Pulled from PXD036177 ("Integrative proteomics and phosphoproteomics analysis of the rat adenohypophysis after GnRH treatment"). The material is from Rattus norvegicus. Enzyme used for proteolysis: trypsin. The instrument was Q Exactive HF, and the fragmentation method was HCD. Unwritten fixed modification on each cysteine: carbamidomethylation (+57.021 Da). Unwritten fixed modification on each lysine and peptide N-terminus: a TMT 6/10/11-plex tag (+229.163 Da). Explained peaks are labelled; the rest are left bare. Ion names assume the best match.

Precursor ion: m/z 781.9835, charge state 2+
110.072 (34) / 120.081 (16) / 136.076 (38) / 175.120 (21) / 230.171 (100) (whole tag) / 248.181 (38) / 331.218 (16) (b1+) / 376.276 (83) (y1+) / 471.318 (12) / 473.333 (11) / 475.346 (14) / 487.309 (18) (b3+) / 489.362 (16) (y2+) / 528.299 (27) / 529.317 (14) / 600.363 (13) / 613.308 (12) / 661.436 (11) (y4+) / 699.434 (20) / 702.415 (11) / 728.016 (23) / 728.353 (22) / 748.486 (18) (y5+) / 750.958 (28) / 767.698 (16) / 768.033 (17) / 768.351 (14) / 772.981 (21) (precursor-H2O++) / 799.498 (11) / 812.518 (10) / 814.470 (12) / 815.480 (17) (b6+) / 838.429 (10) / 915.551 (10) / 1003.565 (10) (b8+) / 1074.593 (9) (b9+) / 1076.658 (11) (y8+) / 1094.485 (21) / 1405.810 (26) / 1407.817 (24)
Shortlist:
- TGVSQLSTALK (prob. 99%)
Modifications: only the fixed ones; Precursor mass error: +5.1 ppm; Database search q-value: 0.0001; Protein: HECT and RLD domain containing E3 ubiquitin protein ligase family member 1 (Herc1, A0A0G2JTT6); Residues: 1802-1812